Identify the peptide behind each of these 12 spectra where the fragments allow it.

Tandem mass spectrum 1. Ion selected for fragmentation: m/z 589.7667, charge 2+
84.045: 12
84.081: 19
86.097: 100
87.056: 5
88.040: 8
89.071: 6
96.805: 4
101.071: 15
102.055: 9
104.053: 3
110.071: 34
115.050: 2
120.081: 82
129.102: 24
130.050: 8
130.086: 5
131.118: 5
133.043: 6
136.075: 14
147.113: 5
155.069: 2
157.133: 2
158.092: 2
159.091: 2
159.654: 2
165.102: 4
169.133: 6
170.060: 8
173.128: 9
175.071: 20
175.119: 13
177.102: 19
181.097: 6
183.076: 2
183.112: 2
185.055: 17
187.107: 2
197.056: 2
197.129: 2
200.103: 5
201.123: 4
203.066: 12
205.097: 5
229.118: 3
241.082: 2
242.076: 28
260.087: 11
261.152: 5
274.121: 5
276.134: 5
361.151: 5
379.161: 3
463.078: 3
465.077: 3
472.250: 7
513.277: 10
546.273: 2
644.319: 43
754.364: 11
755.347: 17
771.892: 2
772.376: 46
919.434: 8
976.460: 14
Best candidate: DSGFQMN(-nh3)QLR - 0.60; DSGFQMNQ(-nh3)LR - 0.15
Peaks accounted for (top candidate):
- imm Q-NH3, 84.05
- imm L/I, 86.10
- a_1+, 88.04
- imm Q, 101.07
- imm M, 104.05
- imm F, 120.08
- y_1-NH3+, 158.09
- a_2+, 175.07
- y_1+, 175.12
- internal GF-CO, 177.10
- b_2-H2O+, 185.06
- b_2+, 203.07
- internal GF, 205.10
- b_3-H2O+, 242.08
- b_3+, 260.09
- internal FQ, 276.13
- y_4+, 513.28
- y_5+, 644.32
- y_6-NH3+, 755.35
- y_6+, 772.38
- y_8+, 976.46

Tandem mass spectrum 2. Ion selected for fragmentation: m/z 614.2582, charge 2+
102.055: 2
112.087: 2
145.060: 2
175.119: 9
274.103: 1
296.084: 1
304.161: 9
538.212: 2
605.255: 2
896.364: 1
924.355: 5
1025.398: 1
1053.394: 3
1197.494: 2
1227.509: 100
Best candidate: SGELEQEEER, carrying a sodium ion in place of a proton (+21.982 Da) at an undetermined site - 0.90
Source protein: Chromogranin-A (CHGA, P10645)
Organism: Homo sapiens
Peaks accounted for:
- imm E, 102.06
- imm R-NH3, 112.09
- b_2+, 145.06
- y_1+, 175.12
- b_3+, 296.08
- y_2+, 304.16
- b_5+, 538.21
- p-H2O++, 605.26
- a_8+, 896.36
- b_8+, 924.36
- a_9+, 1025.40
- b_9+, 1053.39
- p+, 1227.51

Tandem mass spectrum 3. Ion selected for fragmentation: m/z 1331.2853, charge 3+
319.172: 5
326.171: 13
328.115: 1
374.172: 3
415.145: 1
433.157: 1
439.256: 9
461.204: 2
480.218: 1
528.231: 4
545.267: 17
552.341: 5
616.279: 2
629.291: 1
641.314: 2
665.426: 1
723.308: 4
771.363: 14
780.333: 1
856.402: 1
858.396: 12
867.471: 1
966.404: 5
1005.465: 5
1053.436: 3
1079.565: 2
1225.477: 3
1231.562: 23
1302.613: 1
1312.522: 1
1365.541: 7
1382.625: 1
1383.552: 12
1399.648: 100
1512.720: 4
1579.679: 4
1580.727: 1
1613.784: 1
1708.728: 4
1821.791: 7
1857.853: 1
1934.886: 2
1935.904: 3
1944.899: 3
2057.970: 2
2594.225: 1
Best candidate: LHDNQN(deam)GWSGDSAPVELILSDETLPAPEFSPEPESGR - 0.95
Chemical formula: C173H259N45O64
Precursor mass error: -1.4 ppm
Source protein: Alpha-1B-glycoprotein (A1BG, P04217)
Organism: Homo sapiens
Peaks accounted for:
- y_3+, 319.17
- internal PVE, 326.17
- internal PEF, 374.17
- internal SDET, 433.16
- internal PVEL, 439.26
- internal PEFS, 461.20
- b_4+, 480.22
- y_5+, 545.27
- internal PVELI, 552.34
- y_11++, 616.28
- internal PAPEFS, 629.29
- internal PVELIL, 665.43
- b_6+, 723.31
- y_7+, 771.36
- b_7+, 780.33
- y_8+, 858.40
- b_8+, 966.40
- y_9+, 1005.47
- b_9+, 1053.44
- b_11+, 1225.48
- y_11+, 1231.56
- y_12+, 1302.61
- b_12+, 1312.52
- b_13-H2O+, 1365.54
- y_13-NH3+, 1382.63
- b_13+, 1383.55
- y_13+, 1399.65
- y_14+, 1512.72
- b_15+, 1579.68
- y_15+, 1613.78
- b_16+, 1708.73
- b_17+, 1821.79
- y_17+, 1857.85
- b_18+, 1934.89
- b_18+ isotope, 1935.90
- y_18+, 1944.90
- y_19+, 2057.97

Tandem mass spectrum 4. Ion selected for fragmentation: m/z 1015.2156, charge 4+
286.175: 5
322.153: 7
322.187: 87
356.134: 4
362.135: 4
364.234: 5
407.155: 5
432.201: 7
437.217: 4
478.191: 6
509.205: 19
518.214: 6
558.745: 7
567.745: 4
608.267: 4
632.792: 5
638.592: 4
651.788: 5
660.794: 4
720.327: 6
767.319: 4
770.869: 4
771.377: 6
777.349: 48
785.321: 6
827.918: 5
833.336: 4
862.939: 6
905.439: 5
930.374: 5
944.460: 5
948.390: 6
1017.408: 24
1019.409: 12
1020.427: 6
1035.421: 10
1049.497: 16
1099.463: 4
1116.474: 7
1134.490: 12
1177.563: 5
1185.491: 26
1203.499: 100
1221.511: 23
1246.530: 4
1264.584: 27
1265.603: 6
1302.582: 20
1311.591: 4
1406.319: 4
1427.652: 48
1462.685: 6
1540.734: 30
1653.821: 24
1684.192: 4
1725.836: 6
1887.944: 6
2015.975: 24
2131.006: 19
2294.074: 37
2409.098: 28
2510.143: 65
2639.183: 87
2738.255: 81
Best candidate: SPHW(diox)GSTYSVSVVETDYDQYALLYSQGSKGPGEDFR - 0.85
Chemical formula: C180H257N45O63
Precursor mass error: +1.1 ppm
Source protein: Prostaglandin-H2 D-isomerase (PTGDS, P41222)
Organism: Homo sapiens
Peaks accounted for:
- internal VSV, 286.18
- b_3+, 322.15
- y_2+, 322.19
- internal HW(diox), 356.13
- internal YDQ, 407.16
- y_3+, 437.22
- internal DQYA, 478.19
- b_9-H2O++, 509.21
- b_9++, 518.21
- b_10-H2O++, 558.75
- b_10++, 567.75
- y_12++, 632.79
- b_12-H2O++, 651.79
- b_12++, 660.79
- y_6+, 720.33
- b_7-H2O+, 767.32
- y_14++, 770.87
- y_14++ isotope, 771.38
- y_7+, 777.35
- b_7+, 785.32
- y_16++, 862.94
- y_8+, 905.44
- b_8-H2O+, 930.37
- y_17++, 944.46
- b_8+, 948.39
- b_9-H2O+, 1017.41
- b_9+, 1035.42
- y_10+, 1049.50
- b_10-H2O+, 1116.47
- b_10+, 1134.49
- y_11+, 1177.56
- b_11-H2O+, 1203.50
- b_11+, 1221.51
- y_12+, 1264.58
- b_12-H2O+, 1302.58
- y_23-NH3++, 1311.59
- y_13+, 1427.65
- y_26++, 1462.69
- y_14+, 1540.73
- y_15+, 1653.82
- y_17+, 1887.94
- y_18+, 2015.98
- y_19+, 2131.01
- y_20+, 2294.07
- y_21+, 2409.10
- y_22+, 2510.14
- y_23+, 2639.18
- y_24+, 2738.26

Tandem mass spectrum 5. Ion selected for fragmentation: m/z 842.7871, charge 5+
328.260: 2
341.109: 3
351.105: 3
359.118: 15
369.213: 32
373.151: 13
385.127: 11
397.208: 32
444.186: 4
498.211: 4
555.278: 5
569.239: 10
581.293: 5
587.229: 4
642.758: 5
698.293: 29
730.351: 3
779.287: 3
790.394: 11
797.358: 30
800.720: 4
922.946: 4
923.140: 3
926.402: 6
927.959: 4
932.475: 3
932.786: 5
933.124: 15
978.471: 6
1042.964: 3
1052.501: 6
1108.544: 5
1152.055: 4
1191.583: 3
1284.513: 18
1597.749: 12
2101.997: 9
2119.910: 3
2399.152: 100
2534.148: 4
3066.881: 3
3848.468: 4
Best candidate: SHC(cam)IAEVENDEMPADLPSLAADFVESKDVC(cam)K(cam)NYAEAK - 0.15; SHC(cam)IAEVENDEMPADLPSLAADFVESK(cam)DVC(cam)KNYAEAK - 0.15
Peaks accounted for (top candidate):
- internal END-H2O, 341.11
- internal END, 359.12
- internal PSLA, 369.21
- b_3+, 385.13
- internal PADL, 397.21
- b_4+, 498.21
- internal PSLAAD, 555.28
- y_5+, 581.29
- b_11++, 642.76
- b_6+, 698.29
- b_7+, 797.36
- y_15++, 922.95
- b_8+, 926.40
- y_21-NH3++, 1191.58
- b_11+, 1284.51
- y_18+, 2102.00
- y_21+, 2399.15

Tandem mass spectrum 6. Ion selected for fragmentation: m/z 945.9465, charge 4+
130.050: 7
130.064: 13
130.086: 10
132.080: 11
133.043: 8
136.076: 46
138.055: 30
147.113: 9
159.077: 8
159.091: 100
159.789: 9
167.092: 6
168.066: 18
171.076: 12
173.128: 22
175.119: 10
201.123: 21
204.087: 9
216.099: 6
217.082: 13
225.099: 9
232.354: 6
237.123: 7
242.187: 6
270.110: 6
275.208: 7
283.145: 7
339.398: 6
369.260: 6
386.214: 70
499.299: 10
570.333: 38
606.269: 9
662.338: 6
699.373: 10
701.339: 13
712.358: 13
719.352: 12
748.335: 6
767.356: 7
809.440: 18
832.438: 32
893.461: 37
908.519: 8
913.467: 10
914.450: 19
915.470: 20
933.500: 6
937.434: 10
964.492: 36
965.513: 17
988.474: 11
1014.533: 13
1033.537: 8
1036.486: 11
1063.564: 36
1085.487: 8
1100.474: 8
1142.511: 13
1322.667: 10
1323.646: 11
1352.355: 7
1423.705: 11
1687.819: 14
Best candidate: YFAHSILTVSEEEWNTGETYTC(cam)VVAH(cam)EALPNR - 0.85
Chemical formula: C167H246N44O55S
Precursor mass error: +1.1 ppm
Source protein: Immunoglobulin heavy constant mu (IGHM, P01871)
Organism: Homo sapiens
Peaks accounted for:
- imm C(cam), 133.04
- imm Y, 136.08
- internal TG, 159.08
- imm W, 159.09
- internal SI-CO, 173.13
- y_1+, 175.12
- internal SI, 201.12
- internal NT, 216.10
- internal SE, 217.08
- internal HS, 225.10
- a_2+, 283.15
- y_3+, 386.21
- y_4+, 499.30
- y_5+, 570.33
- b_5+, 606.27
- y_6+, 699.37
- b_6-H2O+, 701.34
- y_12++, 712.36
- b_6+, 719.35
- b_7+, 832.44
- y_7+, 893.46
- b_8-H2O+, 915.47
- b_8+, 933.50
- y_16++, 937.43
- y_8+, 964.49
- b_9-H2O+, 1014.53
- y_18-NH3++, 1036.49
- y_9+, 1063.56
- y_11+, 1322.67
- y_12+, 1423.71
- y_14+, 1687.82

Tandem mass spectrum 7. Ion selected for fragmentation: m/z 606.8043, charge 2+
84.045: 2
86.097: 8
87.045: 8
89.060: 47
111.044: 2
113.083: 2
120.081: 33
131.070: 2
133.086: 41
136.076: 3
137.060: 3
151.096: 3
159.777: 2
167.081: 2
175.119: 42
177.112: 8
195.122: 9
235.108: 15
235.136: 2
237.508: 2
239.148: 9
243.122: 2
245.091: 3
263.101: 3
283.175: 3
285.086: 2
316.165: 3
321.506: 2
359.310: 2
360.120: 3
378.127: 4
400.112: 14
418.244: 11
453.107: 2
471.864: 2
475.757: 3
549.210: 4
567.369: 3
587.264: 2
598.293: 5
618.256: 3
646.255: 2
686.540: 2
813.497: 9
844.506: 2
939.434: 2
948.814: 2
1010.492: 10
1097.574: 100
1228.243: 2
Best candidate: DFDFVPPVVR plus a sodium ion in place of a proton (+21.982 Da), site not determined - 0.90
Source protein: Complement C3 (C3, P01024)
Organism: Homo sapiens
Peaks accounted for:
- imm F, 120.08
- y_1+, 175.12
- a_2+, 235.11
- b_2-H2O+, 245.09
- b_2+, 263.10
- internal FD(na), 285.09
- b_3+, 400.11
- y_8++, 475.76
- p-NH3++, 598.29
- a_5+, 618.26
- b_5+, 646.26
- y_7+, 813.50
- y_9+, 1097.57

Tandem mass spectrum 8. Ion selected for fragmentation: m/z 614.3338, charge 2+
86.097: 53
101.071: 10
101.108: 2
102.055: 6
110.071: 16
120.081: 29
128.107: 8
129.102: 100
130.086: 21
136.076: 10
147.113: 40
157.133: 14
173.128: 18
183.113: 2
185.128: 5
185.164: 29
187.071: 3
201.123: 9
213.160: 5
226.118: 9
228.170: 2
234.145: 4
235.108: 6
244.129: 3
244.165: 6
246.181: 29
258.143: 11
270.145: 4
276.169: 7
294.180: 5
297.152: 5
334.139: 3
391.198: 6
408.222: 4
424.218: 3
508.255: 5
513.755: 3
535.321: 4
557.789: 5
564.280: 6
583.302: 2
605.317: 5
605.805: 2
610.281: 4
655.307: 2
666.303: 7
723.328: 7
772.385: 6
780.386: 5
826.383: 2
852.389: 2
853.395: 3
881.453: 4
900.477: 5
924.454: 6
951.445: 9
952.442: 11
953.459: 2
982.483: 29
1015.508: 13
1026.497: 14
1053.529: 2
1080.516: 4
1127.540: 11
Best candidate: LVDKFLEDVK and a sodium ion in place of a proton (+21.982 Da), position not fixed by the fragments - 0.90
Source protein: Alpha-1-antitrypsin (SERPINA1, P01009)
Organism: Homo sapiens
Peaks accounted for:
- imm L/I, 86.10
- imm K, 101.11
- imm F, 120.08
- y_1-H2O+, 129.10
- y_1-NH3+, 130.09
- y_1+, 147.11
- a_2+, 185.16
- b_2+, 213.16
- y_2-H2O+, 228.17
- internal DK, 244.13
- y_2+, 246.18
- internal KF, 276.17
- internal DKF, 391.20
- y_8++, 508.26
- y_9++, 557.79
- y_6+, 772.39
- y_7+, 900.48
- b_8+, 982.48
- y_8+, 1015.51

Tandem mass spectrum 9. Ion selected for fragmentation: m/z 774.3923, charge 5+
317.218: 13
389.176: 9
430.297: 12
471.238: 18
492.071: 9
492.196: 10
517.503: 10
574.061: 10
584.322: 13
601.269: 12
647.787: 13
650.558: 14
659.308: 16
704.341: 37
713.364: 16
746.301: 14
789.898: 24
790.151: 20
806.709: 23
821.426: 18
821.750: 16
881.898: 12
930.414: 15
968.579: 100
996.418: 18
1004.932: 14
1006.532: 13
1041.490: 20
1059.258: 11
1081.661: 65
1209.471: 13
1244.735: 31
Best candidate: SFVHLEPMSHELPC(cam)GHTQTVQAHYILN(-nh3)GGTLLGLK - 0.35
Peaks accounted for:
- y_3+, 317.22
- y_4+, 430.30
- b_4+, 471.24
- b_5+, 584.32
- b_12++, 704.34
- b_6+, 713.36
- y_10+, 968.58
- y_11+, 1081.66
- y_12+, 1244.74

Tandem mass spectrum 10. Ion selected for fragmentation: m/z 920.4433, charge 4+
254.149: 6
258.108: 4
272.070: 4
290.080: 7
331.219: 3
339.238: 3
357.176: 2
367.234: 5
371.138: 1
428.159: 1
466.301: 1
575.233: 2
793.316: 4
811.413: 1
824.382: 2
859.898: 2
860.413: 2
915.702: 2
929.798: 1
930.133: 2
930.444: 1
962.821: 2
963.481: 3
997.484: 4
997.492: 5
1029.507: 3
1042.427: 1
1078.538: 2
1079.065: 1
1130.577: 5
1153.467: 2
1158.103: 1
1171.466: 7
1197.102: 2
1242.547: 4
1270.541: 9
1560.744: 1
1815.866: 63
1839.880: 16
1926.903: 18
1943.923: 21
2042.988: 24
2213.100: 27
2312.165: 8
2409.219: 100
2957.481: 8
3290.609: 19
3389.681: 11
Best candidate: EC(cam)VGFEAVQEVPVGLVQPASATLYDYYNPERR plus a sodium ion in place of a proton (+21.982 Da), site not determined - 0.90
Peaks accounted for:
- internal PVG, 254.15
- b_2-H2O+, 272.07
- b_2+, 290.08
- y_2+, 331.22
- internal PVGL, 367.23
- b_3-H2O+, 371.14
- b_4-H2O+, 428.16
- internal PVGLV, 466.30
- b_5-H2O+, 575.23
- b_7+, 793.32
- y_13++, 824.38
- y_14++, 859.90
- y_24+++, 929.80
- y_24+++ isotope, 930.13
- y_25+++, 962.82
- y_7+, 997.48
- y_27+++, 1029.51
- y_18++, 1078.54
- y_30+++, 1130.58
- b_10-H2O+, 1153.47
- b_10+, 1171.47
- a_11+, 1242.55
- b_11+, 1270.54
- y_12+, 1560.74
- y_15+, 1815.87
- p++, 1839.88
- y_16-NH3+, 1926.90
- y_16+, 1943.92
- y_17+, 2042.99
- y_19+, 2213.10
- y_20+, 2312.17
- y_21+, 2409.22
- y_26+, 2957.48
- y_29+, 3290.61
- y_30+, 3389.68

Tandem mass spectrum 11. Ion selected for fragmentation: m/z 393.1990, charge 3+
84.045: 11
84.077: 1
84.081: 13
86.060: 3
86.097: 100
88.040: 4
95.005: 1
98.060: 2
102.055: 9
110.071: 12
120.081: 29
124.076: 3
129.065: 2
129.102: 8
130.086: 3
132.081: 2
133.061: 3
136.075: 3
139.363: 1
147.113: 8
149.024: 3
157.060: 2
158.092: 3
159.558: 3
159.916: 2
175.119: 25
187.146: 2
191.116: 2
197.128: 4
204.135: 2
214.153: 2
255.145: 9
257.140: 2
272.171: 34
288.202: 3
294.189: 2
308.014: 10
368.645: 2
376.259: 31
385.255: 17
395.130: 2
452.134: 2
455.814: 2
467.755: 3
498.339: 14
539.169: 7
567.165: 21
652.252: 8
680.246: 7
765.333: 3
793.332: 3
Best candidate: DQDGEILLPR + a sodium ion in place of a proton (+21.982 Da) (site open) - 0.90
Source protein: Dickkopf-related protein 3 (DKK3, Q9UBP4)
Organism: Homo sapiens
Peaks accounted for:
- imm E-H2O, 84.05
- imm L/I, 86.10
- a_1+, 88.04
- imm E, 102.06
- y_1-NH3+, 158.09
- y_1+, 175.12
- y_2-NH3+, 255.15
- y_2+, 272.17
- y_3+, 385.26
- y_8++, 467.76
- y_4+, 498.34
- a_5+, 539.17
- b_5+, 567.17
- a_6+, 652.25
- b_6+, 680.25
- a_7+, 765.33
- b_7+, 793.33

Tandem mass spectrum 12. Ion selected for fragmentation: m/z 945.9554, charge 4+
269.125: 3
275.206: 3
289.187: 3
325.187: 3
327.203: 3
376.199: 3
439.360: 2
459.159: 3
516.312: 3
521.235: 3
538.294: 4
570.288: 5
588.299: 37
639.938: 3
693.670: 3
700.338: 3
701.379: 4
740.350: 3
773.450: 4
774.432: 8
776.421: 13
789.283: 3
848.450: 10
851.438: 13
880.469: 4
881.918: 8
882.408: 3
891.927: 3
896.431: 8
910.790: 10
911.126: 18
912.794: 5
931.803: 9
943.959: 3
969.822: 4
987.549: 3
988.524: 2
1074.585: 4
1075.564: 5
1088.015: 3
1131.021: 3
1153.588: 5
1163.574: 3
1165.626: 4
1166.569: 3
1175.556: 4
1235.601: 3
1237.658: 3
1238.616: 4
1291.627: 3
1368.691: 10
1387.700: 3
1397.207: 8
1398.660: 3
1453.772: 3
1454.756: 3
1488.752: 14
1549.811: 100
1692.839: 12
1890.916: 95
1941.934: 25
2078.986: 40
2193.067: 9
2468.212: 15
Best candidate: SLGPNSC(cam)SANGPGLYLIHGPNLYC(cam)YSDVEKLN(deam)AAK - 0.25; SLGPNSC(cam)SANGPGLYLIHGPN(deam)LYC(cam)YSDVEKLNAAK - 0.10
Peaks accounted for (top candidate):
- y_3+, 289.19
- y_13+++, 521.24
- y_10++, 538.29
- y_7+, 774.43
- y_24+++, 912.79
- y_25+++, 931.80
- y_26+++, 969.82
- y_9+, 988.52
- y_10+, 1075.56
- y_19-H2O++, 1088.02
- y_20++, 1153.59
- y_11+, 1238.62
- y_22++, 1291.63
- y_24++, 1368.69
- y_25++, 1397.21
- y_12+, 1398.66
- p++, 1890.92
- y_19+, 2193.07

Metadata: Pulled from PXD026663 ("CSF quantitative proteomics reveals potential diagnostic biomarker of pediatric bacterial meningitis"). Source organism: Homo sapiens. Digestion of the proteins employed trypsin. Instrument: Q Exactive. The peak lists were processed by MaxQuant, which moves fragments of known charge to their 1+ m/z.